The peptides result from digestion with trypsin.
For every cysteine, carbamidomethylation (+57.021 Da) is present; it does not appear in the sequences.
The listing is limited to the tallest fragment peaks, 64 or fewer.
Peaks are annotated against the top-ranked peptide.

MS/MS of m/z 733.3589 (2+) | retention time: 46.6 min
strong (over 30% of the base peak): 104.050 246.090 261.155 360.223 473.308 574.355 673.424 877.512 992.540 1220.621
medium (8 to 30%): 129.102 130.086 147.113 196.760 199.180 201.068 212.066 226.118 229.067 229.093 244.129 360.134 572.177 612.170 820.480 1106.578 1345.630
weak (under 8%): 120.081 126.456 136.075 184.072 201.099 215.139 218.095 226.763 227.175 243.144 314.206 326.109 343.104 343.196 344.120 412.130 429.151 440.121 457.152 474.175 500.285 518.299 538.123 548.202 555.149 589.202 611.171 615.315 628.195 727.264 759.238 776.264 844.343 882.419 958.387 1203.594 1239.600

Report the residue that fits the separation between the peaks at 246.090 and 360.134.
They sit 114.044 apart, and that matches asparagine (N) (residue mass 114.043).

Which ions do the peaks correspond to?
imm. F 120.081, y1-H2O 129.102, y1-NH3 130.086, y1 147.113, internal NN-CO 201.099, internal TL 215.139, a2 218.095, internal NN 229.093, y2-H2O 243.144, y2-NH3 244.129, b2 246.090, y2 261.155, internal VTL 314.206, b3-NH3 343.104, y3-NH3 343.196, internal NND 344.120, b3 360.134, y3 360.223, b4-NH3 457.152, y4 473.308, b4 474.175, b5-NH3 572.177, y5 574.355, b5 589.202, y6 673.424, b7-NH3 776.264, y8 877.512, y9 992.540, y10 1106.578, y11-NH3 1203.594, y11 1220.621

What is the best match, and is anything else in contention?
MNNNDGFVTLVNK
Estimated probability: 99%
Runners-up: none

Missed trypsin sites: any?
It has none.